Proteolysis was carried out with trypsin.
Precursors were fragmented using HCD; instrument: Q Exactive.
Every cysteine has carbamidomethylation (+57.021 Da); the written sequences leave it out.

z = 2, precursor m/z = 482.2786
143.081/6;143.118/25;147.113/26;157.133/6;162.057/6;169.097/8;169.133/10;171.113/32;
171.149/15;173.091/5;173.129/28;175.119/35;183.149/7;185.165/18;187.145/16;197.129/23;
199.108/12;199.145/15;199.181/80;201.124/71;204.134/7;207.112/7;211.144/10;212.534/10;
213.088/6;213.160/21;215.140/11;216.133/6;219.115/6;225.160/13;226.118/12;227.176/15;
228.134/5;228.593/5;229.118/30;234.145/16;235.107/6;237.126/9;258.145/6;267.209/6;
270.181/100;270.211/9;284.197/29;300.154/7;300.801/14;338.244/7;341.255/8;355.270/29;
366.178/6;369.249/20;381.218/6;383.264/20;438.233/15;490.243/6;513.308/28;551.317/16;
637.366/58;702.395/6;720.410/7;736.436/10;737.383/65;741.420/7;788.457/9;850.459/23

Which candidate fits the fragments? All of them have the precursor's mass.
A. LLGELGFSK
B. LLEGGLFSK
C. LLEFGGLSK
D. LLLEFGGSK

Answer: A
Looking at matched b and y ions, we get 9 for A, 7 for B, 5 for C and 5 for D.

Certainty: 0.99
Assigned peaks: 147.113 y1+; 199.181 a2+; 216.133 y2-H2O+; 227.176 b2+; 234.145 y2+; 284.197 b3+; 300.154 LGE internal; 381.218 y3+; 438.233 y4+; 551.317 y5+; 737.383 y7+; 850.459 y8+